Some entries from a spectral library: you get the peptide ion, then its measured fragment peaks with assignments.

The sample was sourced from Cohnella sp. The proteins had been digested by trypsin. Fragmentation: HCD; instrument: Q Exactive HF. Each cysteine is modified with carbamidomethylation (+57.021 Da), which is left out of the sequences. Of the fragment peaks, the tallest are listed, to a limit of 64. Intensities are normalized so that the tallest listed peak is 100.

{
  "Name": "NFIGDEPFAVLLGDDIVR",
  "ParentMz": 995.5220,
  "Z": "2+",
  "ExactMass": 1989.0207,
  "m_z": [120.081, 134.994, 136.076, 175.120, 228.585, 234.125, 262.119, 272.234, 296.719, 298.139, 303.523, 312.046, 329.603, 357.192, 375.203, 387.273, 415.181, 502.306, 510.293, 511.296, 674.346, 787.432, 900.512, 990.574, 999.586, 1000.571, 1028.488, 1070.628, 1217.688, 1219.666, 1314.742, 1380.731, 1381.726, 1443.780, 1444.744, 1480.812, 1558.806, 1559.789, 1615.840, 1617.807, 1728.915],
  "height": [13, 17, 9, 17, 9, 63, 91, 8, 7, 15, 79, 8, 8, 9, 36, 16, 16, 17, 14, 21, 53, 32, 45, 9, 25, 12, 11, 18, 11, 9, 100, 11, 20, 18, 10, 19, 16, 14, 51, 19, 12],
  "ion": ["immonium F", "", "", "y1", "", "a2", "b2", "", "", "", "", "", "", "b3-H2O", "b3", "y3", "int IGDE", "y4", "", "", "y6", "y7", "y8", "", "y9", "", "", "y10", "y11", "", "y12", "", "", "y13", "", "", "y14", "", "y15", "", "y16"]
}
Confidence in the match: 99%